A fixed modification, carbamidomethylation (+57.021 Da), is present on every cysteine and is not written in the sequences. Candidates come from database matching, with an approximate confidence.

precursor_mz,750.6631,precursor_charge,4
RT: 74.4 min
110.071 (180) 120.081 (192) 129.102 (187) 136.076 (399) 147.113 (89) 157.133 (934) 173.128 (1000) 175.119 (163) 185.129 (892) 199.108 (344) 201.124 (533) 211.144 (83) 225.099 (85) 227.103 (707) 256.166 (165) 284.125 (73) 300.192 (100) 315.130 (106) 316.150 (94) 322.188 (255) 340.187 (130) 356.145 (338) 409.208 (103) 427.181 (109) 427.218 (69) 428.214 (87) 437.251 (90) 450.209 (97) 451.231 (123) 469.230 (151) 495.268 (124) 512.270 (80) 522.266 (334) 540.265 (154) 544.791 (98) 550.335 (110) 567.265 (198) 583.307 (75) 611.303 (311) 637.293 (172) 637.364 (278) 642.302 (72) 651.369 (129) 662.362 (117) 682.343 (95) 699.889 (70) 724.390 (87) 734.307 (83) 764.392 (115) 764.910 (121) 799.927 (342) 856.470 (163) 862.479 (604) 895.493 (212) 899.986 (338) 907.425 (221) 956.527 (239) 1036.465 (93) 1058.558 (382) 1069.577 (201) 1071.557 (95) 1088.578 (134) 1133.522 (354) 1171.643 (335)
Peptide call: SLVIHSPQPELSLAENILYMLRPNHK
Probability: 90%
Formula: C135H219N37O38S
Calculated monoisotopic mass: 2998.6062 Da
Error: +5.7 ppm
Intensity explained: 69%
Bonds covered: 16 of 25
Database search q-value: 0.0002
Residues the ladder does not order: S1-L2, I4-H5, P7-Q8, P9-E10, A14-E15, N16-I17, M20-L21, P23-H25
Assignments: 147.11 (y1); 495.27 (y4); 651.37 (y5); 895.49 (y7); 1058.56 (y8); 1171.64 (y9); 699.89 (y11^2); 799.93 (y13^2); 856.47 (y14^2); 899.99 (y15^2); 956.53 (y16^2); 1069.58 (y18^2); 201.12 (b2); 300.19 (b3); 550.34 (b5); 637.36 (b6); 862.48 (b8); 1088.58 (b10); 544.79 (b10^2); 129.10 (y1-18); 1071.56 (b10-17); 173.13 (a2); 157.13 (internal LA-28); 185.13 (internal LA); 199.11 (internal PE-28); 225.10 (internal HS); 227.10 (internal PE); 315.13 (internal AEN); 340.19 (internal PEL); 427.22 (internal PELS); 428.21 (internal LAEN); 437.25 (internal VIHS); 450.21 (internal HSPQ); 110.07 (Imm-H); 136.08 (Imm-Y)

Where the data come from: The protease used was trypsin. Spectra from Orbitrap Exploris 480, fragmentation method HCD.